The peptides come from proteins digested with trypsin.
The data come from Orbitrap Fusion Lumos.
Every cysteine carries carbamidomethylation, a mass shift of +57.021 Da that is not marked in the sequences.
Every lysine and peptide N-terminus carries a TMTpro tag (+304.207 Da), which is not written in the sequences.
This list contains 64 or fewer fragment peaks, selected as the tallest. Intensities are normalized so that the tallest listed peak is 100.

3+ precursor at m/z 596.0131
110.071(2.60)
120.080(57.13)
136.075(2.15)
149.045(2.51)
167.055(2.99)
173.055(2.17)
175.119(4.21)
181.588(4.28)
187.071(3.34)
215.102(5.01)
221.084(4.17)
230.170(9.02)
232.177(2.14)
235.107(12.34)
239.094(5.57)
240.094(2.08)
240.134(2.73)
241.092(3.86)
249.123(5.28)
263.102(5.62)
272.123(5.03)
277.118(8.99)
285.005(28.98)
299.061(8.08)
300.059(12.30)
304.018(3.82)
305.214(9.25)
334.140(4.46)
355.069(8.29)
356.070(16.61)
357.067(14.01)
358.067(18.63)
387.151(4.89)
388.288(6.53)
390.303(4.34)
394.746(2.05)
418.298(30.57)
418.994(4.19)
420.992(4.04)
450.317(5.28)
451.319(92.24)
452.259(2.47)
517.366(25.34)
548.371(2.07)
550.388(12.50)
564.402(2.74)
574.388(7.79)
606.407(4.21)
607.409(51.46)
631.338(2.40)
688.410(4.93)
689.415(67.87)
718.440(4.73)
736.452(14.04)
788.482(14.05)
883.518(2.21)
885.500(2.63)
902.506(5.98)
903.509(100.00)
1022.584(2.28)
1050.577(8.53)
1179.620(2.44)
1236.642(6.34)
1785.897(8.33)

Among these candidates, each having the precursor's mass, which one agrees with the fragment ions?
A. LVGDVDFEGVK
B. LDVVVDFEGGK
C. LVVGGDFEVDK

A fits best.

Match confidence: 0.99
Assignments:
immonium F	120.080
internal GD	173.055
internal EG	187.071
internal DV	215.102
internal DF-CO	235.107
internal FE-CO	249.123
internal DF	263.102
internal VGD	272.123
internal FE	277.118
cleaved tag	305.214
internal FEG	334.140
internal GDVD	387.151
a1+	390.303
b1+	418.298
y1+	451.319
b2+	517.366
y2+	550.388
b3+	574.388
y3+	607.409
b4+	689.415
y4-H2O+	718.440
y4+	736.452
b5+	788.482
y5+	883.518
b6-H2O+	885.500
b6+	903.509
a7+	1022.584
b7+	1050.577
b8+	1179.620
b9+	1236.642